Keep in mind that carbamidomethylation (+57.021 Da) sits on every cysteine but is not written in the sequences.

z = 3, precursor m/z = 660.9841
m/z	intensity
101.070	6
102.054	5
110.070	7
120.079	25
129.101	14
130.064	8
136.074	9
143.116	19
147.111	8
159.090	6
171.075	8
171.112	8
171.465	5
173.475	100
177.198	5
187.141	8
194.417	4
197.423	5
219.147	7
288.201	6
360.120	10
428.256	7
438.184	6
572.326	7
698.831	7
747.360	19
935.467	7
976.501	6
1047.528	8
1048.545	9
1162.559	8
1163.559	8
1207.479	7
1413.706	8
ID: GLTSEPSFDAEFQHFLR
Probability correct: 0.99
Elemental formula: C90H129N23O28
Error: -3.7 ppm
Explained intensity: 37%
Bond coverage: 8 of 16
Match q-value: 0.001
Organism: Labeo rohita
Precursor neutral mass: 1979.930 Da
Order taken from the database: G1-L2, T3-E5, S7-F8, E11-Q13, H14-F15, L16-R17
Assigned peaks: y2 (288.201); y4 (572.326); y7 (976.501); y8 (1047.528); y9 (1162.559); y11^2 (698.831); y12^2 (747.360); b2 (171.112); a2 (143.116); Imm-Q (101.070); Imm-E (102.054); Imm-H (110.070); Imm-F (120.079); y9 iso1 (1163.559)

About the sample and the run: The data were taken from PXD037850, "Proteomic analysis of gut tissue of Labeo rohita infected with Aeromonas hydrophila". Organism: Labeo rohita. Conditions of this sample: material: intestine tissue; treatment: vehicle (PBS injection); time: 48 hours post infection. The proteins had been digested by trypsin. The measurements used Orbitrap Fusion as the mass spectrometer and HCD for fragmentation.